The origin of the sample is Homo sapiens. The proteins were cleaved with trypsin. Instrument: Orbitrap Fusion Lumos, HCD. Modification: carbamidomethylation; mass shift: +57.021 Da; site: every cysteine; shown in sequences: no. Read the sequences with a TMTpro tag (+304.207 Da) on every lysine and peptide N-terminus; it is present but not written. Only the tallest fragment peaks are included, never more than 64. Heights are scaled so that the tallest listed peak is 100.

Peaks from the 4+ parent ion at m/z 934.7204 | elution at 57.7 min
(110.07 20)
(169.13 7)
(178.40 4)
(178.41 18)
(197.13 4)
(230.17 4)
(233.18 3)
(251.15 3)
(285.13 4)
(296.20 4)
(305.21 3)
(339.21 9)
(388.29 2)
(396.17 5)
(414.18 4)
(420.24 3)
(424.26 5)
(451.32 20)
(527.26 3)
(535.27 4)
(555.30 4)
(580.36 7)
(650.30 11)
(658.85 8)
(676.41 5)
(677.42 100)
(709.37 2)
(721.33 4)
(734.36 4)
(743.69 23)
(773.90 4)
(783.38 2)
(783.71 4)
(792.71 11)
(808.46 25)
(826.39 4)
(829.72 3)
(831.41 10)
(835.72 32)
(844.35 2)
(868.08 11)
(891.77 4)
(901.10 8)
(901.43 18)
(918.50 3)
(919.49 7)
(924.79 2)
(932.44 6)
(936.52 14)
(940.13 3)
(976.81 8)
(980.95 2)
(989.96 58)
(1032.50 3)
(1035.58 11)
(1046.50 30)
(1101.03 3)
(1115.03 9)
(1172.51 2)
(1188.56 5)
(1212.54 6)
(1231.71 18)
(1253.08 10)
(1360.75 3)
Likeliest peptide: DDDAYKTEDSDDIHFEPVVQMPEK
Match confidence: near certain
PTMs: only the fixed ones
Formula: C145[13C]21H254N32[15N]6O56S
Theoretical neutral mass: 3734.8443 Da
Precursor mass error: +2.2 ppm
Share of listed intensity explained: 88%
Bonds covered: 21 of 23
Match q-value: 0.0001
Measured neutral mass: 3734.852 Da
Order not shown by the fragments: Y5-K6, S10-D11
Peak identities: 677.42 (y_3) | 989.96 (b_12++) | 835.72 (b_16+++) | 1046.50 (b_13++) | 808.46 (y_4) | 743.69 (b_14+++) | 451.32 (y_1) | 110.07 (immonium H) | 1231.71 (y_8) | 901.43 (b_18+++ 13C) | 936.52 (y_5) | 868.08 (b_17+++) | 1035.58 (y_6) | 792.71 (b_15+++) | 650.30 (b_3) | 831.41 (b_9++) | 1253.08 (b_16++) | 339.21 (y_3++) | 1115.03 (b_14++) | 901.10 (b_18+++) | 976.81 (b_20+++) | 658.85 (b_6++) | 580.36 (y_2) | 919.49 (y_5-NH3) | 169.13 (PV-CO internal) | 932.44 (b_11++) | 396.17 (HFE-H2O internal) | 424.26 (PVVQ internal) | 1188.56 (b_15++) | 535.27 (b_2) | 285.13 (HF internal) | 296.20 (PVV internal) | 555.30 (PVVQM internal) | 773.90 (b_8++) | 414.18 (HFE internal) | 197.13 (PV internal) | 721.33 (b_4) | 420.24 (b_1) | 305.21 (intact tag) | 527.26 (IHFE internal) | 918.50 (y_5-H2O) | 251.15 (IH internal) | 1360.75 (y_9) | 980.95 (b_12-H2O++) | 709.37 (b_7++)